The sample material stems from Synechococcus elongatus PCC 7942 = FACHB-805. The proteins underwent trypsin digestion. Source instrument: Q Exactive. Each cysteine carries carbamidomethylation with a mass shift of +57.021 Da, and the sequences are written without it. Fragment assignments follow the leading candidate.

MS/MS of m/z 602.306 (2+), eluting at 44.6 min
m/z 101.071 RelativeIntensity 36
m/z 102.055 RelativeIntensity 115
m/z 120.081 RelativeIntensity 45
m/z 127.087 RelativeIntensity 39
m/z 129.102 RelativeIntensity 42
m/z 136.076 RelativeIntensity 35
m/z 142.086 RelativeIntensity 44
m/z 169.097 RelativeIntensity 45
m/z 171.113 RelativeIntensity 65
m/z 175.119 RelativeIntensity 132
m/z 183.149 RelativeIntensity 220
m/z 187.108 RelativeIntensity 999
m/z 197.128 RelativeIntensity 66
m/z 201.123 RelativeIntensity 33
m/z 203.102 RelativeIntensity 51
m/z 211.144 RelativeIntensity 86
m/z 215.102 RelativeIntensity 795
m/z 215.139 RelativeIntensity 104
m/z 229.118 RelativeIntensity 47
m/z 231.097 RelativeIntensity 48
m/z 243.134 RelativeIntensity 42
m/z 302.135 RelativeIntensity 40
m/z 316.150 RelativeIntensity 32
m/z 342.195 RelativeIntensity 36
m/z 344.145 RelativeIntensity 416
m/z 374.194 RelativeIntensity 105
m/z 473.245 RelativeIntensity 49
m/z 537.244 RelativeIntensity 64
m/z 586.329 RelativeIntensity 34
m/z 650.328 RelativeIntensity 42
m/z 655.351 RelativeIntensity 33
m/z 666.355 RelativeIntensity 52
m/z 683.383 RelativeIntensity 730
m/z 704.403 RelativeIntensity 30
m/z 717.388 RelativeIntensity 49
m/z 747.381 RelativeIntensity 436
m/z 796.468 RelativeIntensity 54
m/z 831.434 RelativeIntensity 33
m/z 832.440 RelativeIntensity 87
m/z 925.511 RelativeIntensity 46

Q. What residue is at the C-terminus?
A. Arginine, R.

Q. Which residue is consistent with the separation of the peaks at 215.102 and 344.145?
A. Gap 129.043: glutamate (E), residue mass 129.043.

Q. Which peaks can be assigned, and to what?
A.
101.071 → Imm-Q
102.055 → Imm-E
175.119 → y1
183.149 → internal-IP-CO
187.108 → a2
201.123 → internal-LS
211.144 → internal-IP
215.102 → b2
215.139 → internal-EI-CO
229.118 → internal-VE
243.134 → internal-EI
316.150 → a3
342.195 → y6-CH4SO(2+)
344.145 → b3
374.194 → y6(2+)
473.245 → y4-CH4SO
537.244 → y4
586.329 → y5-CH4SO
650.328 → y5
683.383 → y6-CH4SO
747.381 → y6
796.468 → y7-CH4SO
925.511 → y8-CH4SO

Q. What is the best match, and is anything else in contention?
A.
  DVEIPLSM[Oxidation]QR, probability 99%